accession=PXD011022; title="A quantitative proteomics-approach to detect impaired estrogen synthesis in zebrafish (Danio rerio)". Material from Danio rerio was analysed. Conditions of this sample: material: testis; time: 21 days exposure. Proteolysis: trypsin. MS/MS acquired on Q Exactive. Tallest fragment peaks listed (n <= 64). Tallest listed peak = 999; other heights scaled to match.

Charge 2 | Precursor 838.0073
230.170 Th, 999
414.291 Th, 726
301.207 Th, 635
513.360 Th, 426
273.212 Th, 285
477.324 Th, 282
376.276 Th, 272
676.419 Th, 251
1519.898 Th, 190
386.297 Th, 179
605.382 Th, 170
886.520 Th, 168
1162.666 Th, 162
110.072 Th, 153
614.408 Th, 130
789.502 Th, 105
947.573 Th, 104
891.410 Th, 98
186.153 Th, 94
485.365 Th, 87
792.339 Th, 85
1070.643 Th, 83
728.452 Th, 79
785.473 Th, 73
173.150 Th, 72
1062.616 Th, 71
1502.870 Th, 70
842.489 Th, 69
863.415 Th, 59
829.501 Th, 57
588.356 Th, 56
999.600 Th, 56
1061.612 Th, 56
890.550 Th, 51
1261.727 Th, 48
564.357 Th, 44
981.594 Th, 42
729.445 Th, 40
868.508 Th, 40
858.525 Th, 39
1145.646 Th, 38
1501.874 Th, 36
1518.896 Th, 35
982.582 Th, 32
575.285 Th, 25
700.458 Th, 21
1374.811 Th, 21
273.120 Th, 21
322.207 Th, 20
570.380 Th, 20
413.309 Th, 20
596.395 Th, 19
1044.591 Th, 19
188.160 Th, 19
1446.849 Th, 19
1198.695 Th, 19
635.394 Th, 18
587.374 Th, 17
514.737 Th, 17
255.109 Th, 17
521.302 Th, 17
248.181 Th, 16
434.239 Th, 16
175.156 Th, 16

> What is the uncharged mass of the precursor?
1674.000 Da, the result of (m/z minus 1.00728) times 2.

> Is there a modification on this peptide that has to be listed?
Yes, the peptide bears a TMT 6/10/11-plex tag on the N-terminus and a TMT 6/10/11-plex tag on K12.

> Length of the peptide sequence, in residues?
12 amino acid residues.

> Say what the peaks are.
[(230.170, "whole tag"), (255.109, "internal TNG-H2O"), (273.120, "internal TNG"), (273.212, "a1"), (301.207, "b1"), (376.276, "y1"), (386.297, "a2"), (414.291, "b2"), (477.324, "y2"), (485.365, "a3"), (513.360, "b3"), (587.374, "y3-H2O"), (588.356, "y3-NH3"), (596.395, "b4-H2O"), (605.382, "y3"), (614.408, "b4"), (676.419, "y4"), (700.458, "a5"), (728.452, "b5"), (785.473, "b6"), (789.502, "y5"), (829.501, "p-NH3++"), (858.525, "a7"), (868.508, "b7-H2O"), (886.520, "b7"), (890.550, "y6"), (947.573, "y7"), (981.594, "b8-H2O"), (982.582, "b8-NH3"), (999.600, "b8"), (1044.591, "y8-NH3"), (1061.612, "y8"), (1062.616, "y8 isotope"), (1070.643, "b9"), (1145.646, "y9-NH3"), (1162.666, "y9"), (1198.695, "b10"), (1261.727, "y10"), (1374.811, "y11")]

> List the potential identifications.
[TMT6plex]-ALVTNGTLAQTK[TMT6plex] (prob. 99%)

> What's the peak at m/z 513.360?
For m/z 513.360, the assignment is b3: the first 3 residues (ALV), charge 1+.

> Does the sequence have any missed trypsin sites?
No missed cleavages.

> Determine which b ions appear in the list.
b1, b2, b3, b4, b5, b6, b7, b8, b9 and b10.